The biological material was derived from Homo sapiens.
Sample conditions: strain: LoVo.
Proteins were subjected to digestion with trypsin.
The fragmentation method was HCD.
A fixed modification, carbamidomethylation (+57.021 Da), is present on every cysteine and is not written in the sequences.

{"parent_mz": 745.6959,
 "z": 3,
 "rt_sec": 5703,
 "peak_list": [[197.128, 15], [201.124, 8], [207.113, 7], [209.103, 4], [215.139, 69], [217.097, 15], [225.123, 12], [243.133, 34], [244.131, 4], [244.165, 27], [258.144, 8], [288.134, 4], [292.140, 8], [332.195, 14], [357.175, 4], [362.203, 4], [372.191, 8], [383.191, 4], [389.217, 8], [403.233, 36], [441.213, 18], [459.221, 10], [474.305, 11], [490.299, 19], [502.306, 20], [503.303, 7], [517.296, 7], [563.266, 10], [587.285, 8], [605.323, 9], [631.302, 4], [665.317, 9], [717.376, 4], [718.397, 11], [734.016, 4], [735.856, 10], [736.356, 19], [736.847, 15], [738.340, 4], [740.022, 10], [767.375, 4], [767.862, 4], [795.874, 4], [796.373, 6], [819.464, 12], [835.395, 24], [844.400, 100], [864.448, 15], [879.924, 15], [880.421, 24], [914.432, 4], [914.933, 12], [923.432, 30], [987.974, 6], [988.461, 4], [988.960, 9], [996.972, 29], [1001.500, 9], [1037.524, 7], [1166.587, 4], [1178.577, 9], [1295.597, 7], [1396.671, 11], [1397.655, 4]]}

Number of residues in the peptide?
20 residues.

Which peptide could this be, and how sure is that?
ELFSAPGHTEESMTIDKNTK
Match confidence: confident

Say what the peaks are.
a2 215.139 | b2-H2O 225.123 | b2 243.133 | internal DK 244.131 | internal PGH 292.140 | y3 362.203 | b3-H2O 372.191 | b4-H2O 459.221 | y4 490.299 | y5 605.323 | y6 718.397 | prec-NH3³⁺ 740.022 | y13²⁺ 767.375 | y14²⁺ 795.874 | y14²⁺ isotope 796.373 | y7 819.464 | y15-H2O²⁺ 835.395 | y15²⁺ 844.400 | y16²⁺ 879.924 | y16²⁺ isotope 880.421 | y17-H2O²⁺ 914.432 | y17-NH3²⁺ 914.933 | y17²⁺ 923.432 | y18-H2O²⁺ 987.974 | y18-NH3²⁺ 988.461 | y18-NH3²⁺ isotope 988.960 | y18²⁺ 996.972 | y9 1037.524 | y10 1166.587 | y11 1295.597 | y12 1396.671

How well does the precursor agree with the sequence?
Computed m/z 745.6914, giving +6.0 ppm error.

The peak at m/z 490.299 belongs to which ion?
mz=490.299; ion=y4; description=the last 4 residues (KNTK), charge 1+